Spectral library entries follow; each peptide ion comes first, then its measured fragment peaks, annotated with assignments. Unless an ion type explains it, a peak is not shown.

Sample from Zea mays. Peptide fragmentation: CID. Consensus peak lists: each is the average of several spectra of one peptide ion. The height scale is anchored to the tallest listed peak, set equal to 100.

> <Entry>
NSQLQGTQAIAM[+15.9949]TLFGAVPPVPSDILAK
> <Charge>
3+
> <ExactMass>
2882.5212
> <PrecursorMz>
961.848
330.13 4 b3,
375.20 4 FGAV internal,
443.22 7 b4,
518.80 55 y10++,
568.33 4 y11++,
571.27 11 b5,
611.27 2 b6-NH3,
628.29 3 b6,
705.89 4 y14++,
743.42 10 y7,
842.48 2 y8,
857.40 7 b8,
928.44 9 b9,
939.53 7 y9,
1024.49 2 b10-NH3,
1036.59 100 y10,
1041.52 15 b10,
1112.55 3 b11,
1135.65 7 y11,
1259.59 2 b12,
1260.59 3 b12 13C,
1263.71 8 y13,
1410.79 2 y14,
1473.72 2 b14
$$$$
Match confidence: 99%

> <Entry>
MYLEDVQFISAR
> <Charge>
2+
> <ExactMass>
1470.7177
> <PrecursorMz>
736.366
245.08 7 ED internal,
267.11 53 a2,
268.11 6 a2 13C,
295.10 42 b2,
333.18 25 y3,
406.19 5 YLE internal,
408.19 33 b3,
446.26 9 y4,
490.22 6 DVQF internal,
519.22 9 b4-H2O,
537.23 7 b4,
593.33 21 y5,
652.25 24 b5,
721.39 48 y6,
820.46 20 y7,
879.38 6 b7,
935.48 100 y8,
1064.52 70 y9,
1177.61 48 y10,
1340.66 6 y11
$$$$
Match confidence: 99%

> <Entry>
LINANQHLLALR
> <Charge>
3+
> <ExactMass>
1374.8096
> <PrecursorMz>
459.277
341.21 19 b3,
359.23 26 y3,
417.25 25 y7-NH3++,
428.18 30 NANQ internal,
472.31 15 y4,
518.30 13 y9++,
566.80 20 y10-NH3++,
585.40 55 y5,
592.85 14 b11-NH3++,
631.86 14 y11++,
722.46 100 y6,
833.48 22 y7-NH3,
850.51 22 y7,
964.56 26 y8,
1035.59 15 y9
$$$$
Match confidence: 99%

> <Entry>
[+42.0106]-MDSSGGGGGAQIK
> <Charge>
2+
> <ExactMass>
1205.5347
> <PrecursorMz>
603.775
289.08 19 b2,
348.11 5 a3,
358.10 14 b3-H2O,
371.22 6 y3-NH3,
376.11 5 b3,
388.25 7 y3,
445.13 9 b4-H2O,
459.29 5 y4,
502.15 6 b5-H2O,
516.30 8 y5,
573.33 16 y6,
630.35 30 y7,
687.37 46 y8,
727.36 4 y9-NH3,
744.39 100 y9,
748.25 3 b9,
813.41 6 y10-H2O,
814.40 4 y10-NH3,
831.42 55 y10,
900.44 4 y11-H2O,
918.45 21 y11,
1015.46 5 y12-H2O,
1033.48 18 y12
$$$$
Match confidence: 99%